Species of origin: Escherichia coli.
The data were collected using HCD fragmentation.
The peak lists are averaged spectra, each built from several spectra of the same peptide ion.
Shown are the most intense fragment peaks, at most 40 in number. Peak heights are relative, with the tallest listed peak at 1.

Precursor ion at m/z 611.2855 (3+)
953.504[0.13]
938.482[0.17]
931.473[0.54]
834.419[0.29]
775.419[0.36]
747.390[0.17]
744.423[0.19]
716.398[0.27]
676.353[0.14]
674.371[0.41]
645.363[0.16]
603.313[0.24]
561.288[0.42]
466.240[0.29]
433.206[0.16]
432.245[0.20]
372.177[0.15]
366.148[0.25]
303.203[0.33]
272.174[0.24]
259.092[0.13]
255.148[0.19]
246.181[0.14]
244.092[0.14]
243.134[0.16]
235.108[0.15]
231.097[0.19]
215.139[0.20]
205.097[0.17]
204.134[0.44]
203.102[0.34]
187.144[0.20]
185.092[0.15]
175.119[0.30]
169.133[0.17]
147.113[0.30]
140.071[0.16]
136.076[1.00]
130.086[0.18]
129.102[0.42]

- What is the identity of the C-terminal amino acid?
  Lysine (K).

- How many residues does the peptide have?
  A total of 16 residues.

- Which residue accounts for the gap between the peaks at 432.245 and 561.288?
  The residue matching the gap of 129.043 is glutamate (E), residue mass 129.043.

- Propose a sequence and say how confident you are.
  FGIDMNTDYTLEEVGK
Certainty: 0.99

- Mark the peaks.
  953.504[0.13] [?]
938.482[0.17] [y8]
931.473[0.54] [?]
834.419[0.29] [?]
775.419[0.36] [y7]
747.390[0.17] [?]
744.423[0.19] [?]
716.398[0.27] [?]
676.353[0.14] [?]
674.371[0.41] [y6]
645.363[0.16] [?]
603.313[0.24] [?]
561.288[0.42] [y5]
466.240[0.29] [?]
433.206[0.16] [b4]
432.245[0.20] [y4]
372.177[0.15] [int(LEE)]
366.148[0.25] [?]
303.203[0.33] [y3]
272.174[0.24] [?]
259.092[0.13] [int(EE)]
255.148[0.19] [?]
246.181[0.14] [?]
244.092[0.14] [?]
243.134[0.16] [int(LE)]
235.108[0.15] [?]
231.097[0.19] [int(EE-CO)]
215.139[0.20] [int(TL)]
205.097[0.17] [b2]
204.134[0.44] [y2]
203.102[0.34] [?]
187.144[0.20] [int(TL-CO)]
185.092[0.15] [?]
175.119[0.30] [?]
169.133[0.17] [?]
147.113[0.30] [y1]
140.071[0.16] [?]
136.076[1.00] [Y immonium]
130.086[0.18] [y1-NH3]
129.102[0.42] [y1-H2O]

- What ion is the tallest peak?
  The peak at m/z 136.076 comes from Y immonium, that is, the immonium ion of tyrosine.